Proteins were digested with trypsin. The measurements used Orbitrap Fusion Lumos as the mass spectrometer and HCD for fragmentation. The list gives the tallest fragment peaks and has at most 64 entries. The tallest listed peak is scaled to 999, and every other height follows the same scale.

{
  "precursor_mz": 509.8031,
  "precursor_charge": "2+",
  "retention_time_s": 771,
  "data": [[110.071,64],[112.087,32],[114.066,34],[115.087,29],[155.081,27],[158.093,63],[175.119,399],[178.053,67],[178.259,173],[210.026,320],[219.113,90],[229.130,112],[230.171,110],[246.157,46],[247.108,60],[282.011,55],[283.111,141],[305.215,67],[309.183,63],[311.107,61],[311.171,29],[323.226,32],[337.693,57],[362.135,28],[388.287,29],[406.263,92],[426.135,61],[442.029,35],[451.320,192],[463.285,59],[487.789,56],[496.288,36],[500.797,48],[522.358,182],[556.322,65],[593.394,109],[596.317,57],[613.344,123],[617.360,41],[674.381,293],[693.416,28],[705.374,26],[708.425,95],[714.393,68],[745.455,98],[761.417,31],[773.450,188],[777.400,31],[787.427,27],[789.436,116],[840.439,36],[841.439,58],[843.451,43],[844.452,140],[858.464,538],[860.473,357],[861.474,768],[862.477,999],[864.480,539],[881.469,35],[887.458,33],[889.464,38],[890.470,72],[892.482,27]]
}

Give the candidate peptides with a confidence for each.
[+304.2071]-TGPGGVAR, 99%

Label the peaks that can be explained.
112.09  imm R-NH3
158.09  y1-NH3+
175.12  y1+
229.13  y2-NH3+
246.16  y2+
305.22  tag ion
406.26  b1+
463.29  b2+
500.80  p-H2O++
556.32  y6+
596.32  y7-NH3+
613.34  y7+
617.36  b4+
674.38  b5+
745.46  a6+
773.45  b6+

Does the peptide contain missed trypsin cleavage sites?
There are none.

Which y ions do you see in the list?
y1, y2, y6 and y7.

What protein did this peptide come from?
Coagulation factor XII (F12, Q80YC5), residues 153 to 160.

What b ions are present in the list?
b1, b2, b4, b5 and b6.